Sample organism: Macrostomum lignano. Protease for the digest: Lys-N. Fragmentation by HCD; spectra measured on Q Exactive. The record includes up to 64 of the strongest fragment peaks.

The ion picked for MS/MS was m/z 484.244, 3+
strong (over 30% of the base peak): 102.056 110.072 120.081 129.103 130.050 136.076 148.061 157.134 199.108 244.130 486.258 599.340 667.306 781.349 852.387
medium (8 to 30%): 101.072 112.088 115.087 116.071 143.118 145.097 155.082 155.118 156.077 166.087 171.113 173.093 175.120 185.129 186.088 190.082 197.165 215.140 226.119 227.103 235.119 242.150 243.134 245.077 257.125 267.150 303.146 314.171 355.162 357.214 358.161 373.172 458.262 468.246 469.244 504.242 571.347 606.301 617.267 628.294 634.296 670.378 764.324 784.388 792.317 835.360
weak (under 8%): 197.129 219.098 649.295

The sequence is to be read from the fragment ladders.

The precursor is at m/z 484.244, its charge is 3+, and its neutral mass is 1449.710 Da.

y series (read from the C-terminus; start 19.018, water plus a proton):
y1 148.061: +129.043 = E
y2 219.098: +71.037 = A
y4 504.242: +285.144 = a gap that may be E + R, or V + W (this step gives no order)
y5 667.306: +163.064 = Y
y6 781.349: +114.043 = N
y7 852.387: +71.038 = A
The whole peptide (MH+) lies 598.33 above the last y ion, matching an unread stretch

b-ion ladder, read starting at the N-terminus, from a single proton (1.007):
b2 244.130: +243.123 = a gap that may be D + K, or R + S (this step gives no order)
b3 373.172: +129.042 = E
b4 486.258: +113.086 = L/I
b5 599.340: +113.082 = L/I
b6 670.378: +71.038 = A

These singly charged ions give only part of the sequence: [243.123]ELLANY[285.144]AE. L stands for leucine or isoleucine, which have the same mass.

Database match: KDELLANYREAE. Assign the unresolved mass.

Gap 243.123 -> KD (243.122)
Gap 285.144 -> RE (285.144)
Its calculated mass is 1449.710 Da, and the precursor gives 1449.710.

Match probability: 0.99
Peak assignments: 102.056 immonium E, 112.088 immonium R-NH3, 130.050 y1-H2O, 136.076 immonium Y, 148.061 y1, 157.134 internal LA-CO, 185.129 internal LA, 186.088 internal AN, 215.140 internal EL-CO, 219.098 y2, 226.119 b2-H2O, 227.103 b2-NH3, 235.119 b4-NH3²⁺, 243.134 internal EL, 244.130 b2, 245.077 internal DE, 355.162 b3-H2O, 358.161 internal DEL, 373.172 b3, 458.262 a4, 468.246 b4-H2O, 486.258 b4, 504.242 y4, 571.347 a5, 599.340 b5, 649.295 y5-H2O, 667.306 y5, 670.378 b6, 764.324 y6-NH3, 781.349 y6, 835.360 y7-NH3, 852.387 y7